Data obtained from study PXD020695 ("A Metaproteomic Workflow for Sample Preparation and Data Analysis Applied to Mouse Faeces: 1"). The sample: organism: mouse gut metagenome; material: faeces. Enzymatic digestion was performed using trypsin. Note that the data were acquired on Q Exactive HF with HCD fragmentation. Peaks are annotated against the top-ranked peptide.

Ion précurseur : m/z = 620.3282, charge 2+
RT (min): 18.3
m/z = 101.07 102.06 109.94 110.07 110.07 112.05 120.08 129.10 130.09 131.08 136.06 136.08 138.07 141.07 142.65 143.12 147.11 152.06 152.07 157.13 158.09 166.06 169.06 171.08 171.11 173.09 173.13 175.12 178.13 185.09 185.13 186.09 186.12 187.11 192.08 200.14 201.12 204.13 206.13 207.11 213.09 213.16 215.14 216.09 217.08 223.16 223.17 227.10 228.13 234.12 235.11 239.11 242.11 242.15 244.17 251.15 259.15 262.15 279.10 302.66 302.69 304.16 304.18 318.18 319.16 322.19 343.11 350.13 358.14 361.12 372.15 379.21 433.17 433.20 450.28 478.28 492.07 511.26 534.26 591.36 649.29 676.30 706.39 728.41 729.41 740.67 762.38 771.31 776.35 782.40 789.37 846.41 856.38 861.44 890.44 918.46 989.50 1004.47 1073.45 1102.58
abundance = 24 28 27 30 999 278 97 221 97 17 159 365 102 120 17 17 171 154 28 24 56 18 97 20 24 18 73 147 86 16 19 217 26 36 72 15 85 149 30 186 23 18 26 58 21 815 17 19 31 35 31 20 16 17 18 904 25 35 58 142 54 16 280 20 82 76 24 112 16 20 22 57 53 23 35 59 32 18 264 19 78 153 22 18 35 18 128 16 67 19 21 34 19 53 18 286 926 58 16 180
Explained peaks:
ion	m/z
H immonium	110.07
int(LA-CO)	157.13
y1-NH3	158.09
y1	175.12
int(LA)	185.13
int(NA)	186.09
int(VL)	213.16
a2	223.16
int(AGV)	228.13
int(LAG)	242.15
b2	251.15
y2	262.15
b3-H2O	304.18
b3	322.19
b4	379.21
a5	450.28
b5	478.28
y5	534.26
b6	591.36
y6	649.29
b7	706.39
y7	762.38
y8	861.44
b9-NH3	890.44
y9	918.46
y10	989.50
y11	1102.58
Possible peptides: {"HLAGVLDSNASR": "99%"}
Formula: C51H86N18O18
Monoisotopic mass: 1238.6367 Da
Precursor error: +4.1 ppm
Matched intensity: 57%
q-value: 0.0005